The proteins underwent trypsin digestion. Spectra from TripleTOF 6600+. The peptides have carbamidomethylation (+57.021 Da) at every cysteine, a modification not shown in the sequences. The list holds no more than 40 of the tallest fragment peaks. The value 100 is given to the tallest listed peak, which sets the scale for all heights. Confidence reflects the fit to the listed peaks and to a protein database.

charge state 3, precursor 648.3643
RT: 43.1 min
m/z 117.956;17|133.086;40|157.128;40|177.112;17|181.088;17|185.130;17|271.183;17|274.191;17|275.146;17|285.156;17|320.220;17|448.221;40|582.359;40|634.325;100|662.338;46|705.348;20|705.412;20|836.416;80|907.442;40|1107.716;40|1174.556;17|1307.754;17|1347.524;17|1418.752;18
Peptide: LAIIGGGIIGLEMASVWSR [probable]
PTMs: none | Molecular formula: C88H147N23O24S | Monoisotopic mass: 1942.0710 Da | Precursor mass error: +0.0 ppm | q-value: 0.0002 | Residues whose order the peaks leave open: L1-A2, I3-G6, I8-E12, M13-A14, S15-R19
Fragment annotation: 185.130: b2+, 285.156: internal IGGG, 582.359: b7+, 634.325: y5+, 836.416: y7+, 1418.752: y13+